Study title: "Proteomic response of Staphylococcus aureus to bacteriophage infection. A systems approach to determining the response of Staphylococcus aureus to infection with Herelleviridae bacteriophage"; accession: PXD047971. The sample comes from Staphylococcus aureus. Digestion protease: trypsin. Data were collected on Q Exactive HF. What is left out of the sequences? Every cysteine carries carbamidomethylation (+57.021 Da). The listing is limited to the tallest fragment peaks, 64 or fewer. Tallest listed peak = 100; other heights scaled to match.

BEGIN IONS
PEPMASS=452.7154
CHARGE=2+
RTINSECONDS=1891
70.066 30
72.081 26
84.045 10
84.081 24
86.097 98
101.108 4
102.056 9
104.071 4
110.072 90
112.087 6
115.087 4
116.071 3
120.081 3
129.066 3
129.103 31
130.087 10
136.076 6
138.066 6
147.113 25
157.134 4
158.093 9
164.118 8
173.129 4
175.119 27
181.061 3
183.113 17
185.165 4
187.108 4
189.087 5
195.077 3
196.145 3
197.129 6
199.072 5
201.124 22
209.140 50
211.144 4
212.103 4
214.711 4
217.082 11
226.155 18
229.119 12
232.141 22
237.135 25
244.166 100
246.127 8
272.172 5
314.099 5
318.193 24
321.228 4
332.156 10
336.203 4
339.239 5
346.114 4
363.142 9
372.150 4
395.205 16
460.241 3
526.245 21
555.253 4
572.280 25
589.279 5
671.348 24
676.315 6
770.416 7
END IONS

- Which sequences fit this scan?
  LDSETDPK (firm, 99%)

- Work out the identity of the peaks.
  70.066 imm P; 84.045 imm E-H2O; 84.081 imm K-NH3; 86.097 imm L/I; 101.108 imm K; 102.056 imm E; 129.103 y1-H2O; 130.087 y1-NH3; 147.113 y1; 201.124 a2; 226.155 y2-H2O; 229.119 b2; 244.166 y2; 460.241 y4; 589.279 y5; 676.315 y6

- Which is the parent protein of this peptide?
  Formimidoylglutamase (hutG, P63570), residues 14 to 21.

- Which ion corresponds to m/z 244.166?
  The ion at m/z 244.166 is y2, corresponding to the last 2 residues (PK), charge 1+.

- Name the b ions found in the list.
  b2.

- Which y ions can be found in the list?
  y1, y2, y4, y5 and y6.